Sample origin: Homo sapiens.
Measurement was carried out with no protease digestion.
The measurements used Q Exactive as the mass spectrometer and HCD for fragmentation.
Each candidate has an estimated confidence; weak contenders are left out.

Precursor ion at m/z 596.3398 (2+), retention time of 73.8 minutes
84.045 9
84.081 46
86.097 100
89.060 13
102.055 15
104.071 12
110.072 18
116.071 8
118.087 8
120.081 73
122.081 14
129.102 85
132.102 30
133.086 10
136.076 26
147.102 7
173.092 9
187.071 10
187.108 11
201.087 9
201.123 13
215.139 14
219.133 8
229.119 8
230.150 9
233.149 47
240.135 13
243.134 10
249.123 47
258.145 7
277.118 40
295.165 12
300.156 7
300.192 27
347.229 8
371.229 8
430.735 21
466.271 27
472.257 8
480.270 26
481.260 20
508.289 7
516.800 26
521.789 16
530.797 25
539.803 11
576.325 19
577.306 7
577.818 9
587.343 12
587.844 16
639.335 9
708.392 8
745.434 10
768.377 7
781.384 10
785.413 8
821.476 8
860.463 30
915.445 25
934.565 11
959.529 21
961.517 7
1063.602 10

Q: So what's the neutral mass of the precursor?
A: Take the m/z, subtract 1.00728, multiply what remains by 2, and you get 1190.665 Da.

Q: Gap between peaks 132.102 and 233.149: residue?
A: Subtraction gives 101.047, which matches the residue mass of threonine (T) (101.048).

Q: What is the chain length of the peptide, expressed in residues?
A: 10 amino acid residues.

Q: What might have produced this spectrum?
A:
1. AERKFLDVTL, 98%

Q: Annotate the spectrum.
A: 86.097 -> imm. L/I, 120.081 -> imm. F, 233.149 -> y2, 84.081 -> imm. K-NH3, 132.102 -> y1, 860.463 -> b7, 480.270 -> b8^2+, 530.797 -> b9^2+, 430.735 -> b7^2+, 959.529 -> b8, 521.789 -> b9-H2O^2+, 102.055 -> imm. E, 215.139 -> y2-H2O, 745.434 -> b6, 173.092 -> a2, 201.087 -> b2, 84.045 -> imm. E-H2O
Probable second peptide in the scan: KEILKGLDYL/2 at m/z 596.35, with 258.145 -> b2, 295.165 -> y2, 371.229 -> b3, 708.392 -> y6, 821.476 -> y7, 934.565 -> y8, 1063.602 -> y9